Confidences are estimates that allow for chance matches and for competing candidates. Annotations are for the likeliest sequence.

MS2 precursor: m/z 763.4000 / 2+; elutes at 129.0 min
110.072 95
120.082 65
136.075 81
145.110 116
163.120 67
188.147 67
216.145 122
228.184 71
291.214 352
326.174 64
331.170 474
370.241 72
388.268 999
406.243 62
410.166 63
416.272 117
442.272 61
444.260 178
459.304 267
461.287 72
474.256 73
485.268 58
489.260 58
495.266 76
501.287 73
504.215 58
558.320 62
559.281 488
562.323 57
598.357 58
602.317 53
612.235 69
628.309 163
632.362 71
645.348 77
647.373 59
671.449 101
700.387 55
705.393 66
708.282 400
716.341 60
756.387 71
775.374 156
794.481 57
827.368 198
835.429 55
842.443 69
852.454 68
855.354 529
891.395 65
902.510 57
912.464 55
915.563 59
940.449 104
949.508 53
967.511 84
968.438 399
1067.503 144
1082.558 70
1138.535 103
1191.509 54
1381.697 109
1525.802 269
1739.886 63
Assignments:
291.21: y(1)
388.27: y(2)
459.30: y(3)
671.45: y(5)
967.51: y(7)
1082.56: y(8)
216.15: b(1)
331.17: b(2)
444.26: b(3)
559.28: b(4)
708.28: b(5)
855.35: b(6)
968.44: b(7)
1067.50: b(8)
1138.54: b(9)
442.27: y(3)-17
1525.80: prec
120.08: immonium F
145.11: tag ion
Peptide matches:
1. (itraq4)-ADLDC(mmts)FLVAPK(itraq4) 99%
Molecular formula: C63[13C]6H112N14[15N]2O18S2
Bond coverage: 10 of 10
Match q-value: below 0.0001
Neutral mass: 1524.785 Da
Order not shown by the fragments: none

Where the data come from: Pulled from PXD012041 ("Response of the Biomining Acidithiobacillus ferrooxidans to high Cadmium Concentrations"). The sample is from Acidithiobacillus ferrooxidans ATCC 53993. Conditions of this sample: strain: ATCC 53993; material: cells; itraq mix: control (114), adapted to 100 mM CdSO4 (115), 60 min shock in 75 mM CdSO4 (116). Protease for the digest: trypsin. Measurements were performed with TripleTOF 5600 as the instrument.